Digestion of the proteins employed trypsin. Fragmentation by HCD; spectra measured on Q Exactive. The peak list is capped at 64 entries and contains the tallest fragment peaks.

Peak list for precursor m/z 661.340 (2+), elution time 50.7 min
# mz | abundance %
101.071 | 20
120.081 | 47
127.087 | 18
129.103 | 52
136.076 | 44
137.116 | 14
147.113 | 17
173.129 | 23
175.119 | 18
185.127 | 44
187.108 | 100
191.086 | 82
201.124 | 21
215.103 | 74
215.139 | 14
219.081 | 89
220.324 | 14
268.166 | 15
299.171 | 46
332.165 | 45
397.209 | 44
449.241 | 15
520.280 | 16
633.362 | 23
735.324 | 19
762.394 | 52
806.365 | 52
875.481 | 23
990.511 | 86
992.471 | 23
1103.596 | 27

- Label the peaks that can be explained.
  219.08,b2
990.51,y8
191.09,a2
762.39,y6
332.17,b3
185.13,y1
136.08,Imm-Y
1103.60,y9
633.36,y5
875.48,y7
520.28,y4
268.17,b3-CH4SO
449.24,y3

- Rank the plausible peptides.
    M(ox)ALDIEIATYR(+10)	firm

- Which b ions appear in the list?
  b2 and b3.

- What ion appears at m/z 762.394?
  The peak at m/z 762.394 comes from y6, that is, the last 6 residues (EIATYR), charge 1+.